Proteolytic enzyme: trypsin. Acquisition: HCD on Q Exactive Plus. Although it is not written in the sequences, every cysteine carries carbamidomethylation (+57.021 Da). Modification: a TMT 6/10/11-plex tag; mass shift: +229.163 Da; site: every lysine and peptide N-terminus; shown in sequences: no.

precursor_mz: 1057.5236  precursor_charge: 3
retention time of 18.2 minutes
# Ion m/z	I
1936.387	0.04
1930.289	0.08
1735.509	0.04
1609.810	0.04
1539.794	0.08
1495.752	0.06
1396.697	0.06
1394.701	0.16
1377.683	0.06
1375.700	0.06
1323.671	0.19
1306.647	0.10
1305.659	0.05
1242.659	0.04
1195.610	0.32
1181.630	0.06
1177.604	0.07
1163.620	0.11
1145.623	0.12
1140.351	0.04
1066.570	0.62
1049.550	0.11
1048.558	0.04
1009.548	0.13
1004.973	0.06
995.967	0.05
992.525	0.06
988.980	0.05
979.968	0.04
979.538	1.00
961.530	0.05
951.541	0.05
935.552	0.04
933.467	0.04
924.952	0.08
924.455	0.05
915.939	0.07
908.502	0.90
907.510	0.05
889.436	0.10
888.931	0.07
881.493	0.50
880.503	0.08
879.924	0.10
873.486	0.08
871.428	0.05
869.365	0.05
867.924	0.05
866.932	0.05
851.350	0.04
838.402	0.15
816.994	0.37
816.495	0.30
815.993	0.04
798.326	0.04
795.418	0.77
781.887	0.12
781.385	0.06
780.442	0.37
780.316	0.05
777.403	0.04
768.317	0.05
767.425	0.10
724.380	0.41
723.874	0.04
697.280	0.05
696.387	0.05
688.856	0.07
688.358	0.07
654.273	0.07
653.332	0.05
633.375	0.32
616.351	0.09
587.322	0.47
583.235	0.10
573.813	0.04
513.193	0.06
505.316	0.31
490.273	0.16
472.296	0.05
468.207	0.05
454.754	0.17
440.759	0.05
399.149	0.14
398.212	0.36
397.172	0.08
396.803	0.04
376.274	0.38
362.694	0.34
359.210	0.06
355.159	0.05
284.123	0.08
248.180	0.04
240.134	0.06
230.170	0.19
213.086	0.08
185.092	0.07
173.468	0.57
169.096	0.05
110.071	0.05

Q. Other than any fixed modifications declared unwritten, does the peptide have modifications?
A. Negative.

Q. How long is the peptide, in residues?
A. The peptide is 25 residues long.

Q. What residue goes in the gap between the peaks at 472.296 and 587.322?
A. Observed 115.026, residue mass 115.027, matched to aspartate (D).

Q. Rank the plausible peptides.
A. ELDHAIAPSPDADNTAQEGQTFQEK
Confidence: confident, 99%

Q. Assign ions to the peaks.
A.
* 110.071 = immonium H
* 169.096 = int. AP
* 185.092 = int. PS
* 213.086 = int. PD
* 230.170 = tag ion
* 284.123 = int. PDA
* 359.210 = b1
* 362.694 = b4²⁺
* 376.274 = y1
* 397.172 = int. PSPD
* 398.212 = b5²⁺
* 399.149 = int. PDAD
* 454.754 = b6²⁺
* 468.207 = int. PSPDA
* 472.296 = b2
* 490.273 = b7²⁺
* 505.316 = y2
* 513.193 = int. PDADN
* 583.235 = int. PSPDAD
* 587.322 = b3
* 616.351 = y3-NH3
* 633.375 = y3
* 653.332 = y9-H2O²⁺
* 688.358 = b11²⁺
* 688.856 = y10-H2O²⁺
* 696.387 = a4
* 723.874 = b12²⁺
* 724.380 = b4
* 767.425 = a5
* 777.403 = b5-H2O
* 780.442 = y4
* 781.385 = b13²⁺
* 781.887 = b13²⁺ isotope
* 795.418 = b5
* 838.402 = b14²⁺
* 879.924 = b15-H2O²⁺
* 880.503 = a6
* 881.493 = y5
* 888.931 = b15²⁺
* 889.436 = y14-H2O²⁺
* 908.502 = b6
* 915.939 = b16-NH3²⁺
* 924.455 = b16²⁺
* 924.952 = b16²⁺ isotope
* 951.541 = a7
* 961.530 = b7-H2O
* 979.538 = b7
* 979.968 = b17-NH3²⁺
* 992.525 = y6-NH3
* 995.967 = y16-NH3²⁺
* 1009.548 = y6
* 1048.558 = y7-H2O
* 1049.550 = y7-NH3
* 1066.570 = y7
* 1163.620 = b9
* 1177.604 = y8-H2O
* 1195.610 = y8
* 1242.659 = b10-H2O
* 1305.659 = y9-H2O
* 1306.647 = y9-NH3
* 1323.671 = y9
* 1375.700 = b11
* 1377.683 = y10-NH3
* 1394.701 = y10
* 1495.752 = y11
* 1609.810 = y12

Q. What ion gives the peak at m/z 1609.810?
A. m/z 1609.810: y12, the last 12 residues (NTAQEGQTFQEK), charge 1+.